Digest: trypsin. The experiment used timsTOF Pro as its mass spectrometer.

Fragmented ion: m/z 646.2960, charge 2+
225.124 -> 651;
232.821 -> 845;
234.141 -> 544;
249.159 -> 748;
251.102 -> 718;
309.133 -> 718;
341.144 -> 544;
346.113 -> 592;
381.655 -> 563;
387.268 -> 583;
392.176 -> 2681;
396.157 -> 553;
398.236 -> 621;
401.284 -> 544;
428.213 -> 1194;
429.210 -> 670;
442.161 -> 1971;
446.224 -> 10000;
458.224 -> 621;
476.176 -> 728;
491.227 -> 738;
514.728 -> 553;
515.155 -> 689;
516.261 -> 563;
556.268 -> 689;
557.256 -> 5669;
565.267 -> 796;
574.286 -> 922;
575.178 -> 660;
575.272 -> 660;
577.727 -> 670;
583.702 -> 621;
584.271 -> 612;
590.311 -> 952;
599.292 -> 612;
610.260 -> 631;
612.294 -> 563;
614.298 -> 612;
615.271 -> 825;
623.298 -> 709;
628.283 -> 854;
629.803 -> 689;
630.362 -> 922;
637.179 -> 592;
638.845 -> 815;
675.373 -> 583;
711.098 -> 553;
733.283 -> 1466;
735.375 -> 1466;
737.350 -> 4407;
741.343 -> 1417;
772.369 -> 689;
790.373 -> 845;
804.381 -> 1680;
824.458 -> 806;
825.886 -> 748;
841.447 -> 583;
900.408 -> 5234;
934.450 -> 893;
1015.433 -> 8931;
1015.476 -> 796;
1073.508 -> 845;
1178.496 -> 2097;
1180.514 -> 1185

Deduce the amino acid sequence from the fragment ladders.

Precursor m/z = 646.2960, charge = 2+, neutral mass = 1290.577 Da.

y ladder, starting at 19.018 for water plus a proton, read from the C-terminus:
y ion 446.224: +427.206 = a stretch of undetermined residues
y ion 574.286: +128.062 = Q
y ion 737.350: +163.064 = Y
y ion 900.408: +163.058 = Y
y ion 1015.433: +115.025 = D
y ion 1178.496: +163.063 = Y
Remaining mass between the last y ion and MH+: 113.09 = L/I

From these steps alone: LYDYYQ[gap 427.206]. Mass does not tell L from I, so L stands for either.

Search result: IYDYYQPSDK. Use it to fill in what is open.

427.206: PSDK, 427.207 by calculation
Total: 1290.577 Da calculated, 1290.577 Da from the precursor.

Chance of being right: 99%
Fragment assignments:
y4 446.224
y5 574.286
y6 737.350
y7 900.408
y8 1015.433
y9 1178.496
b3 392.176
y4-H2O 428.213
y5-H2O 556.268
y5-NH3 557.256
a2 249.159
internal YDY 442.161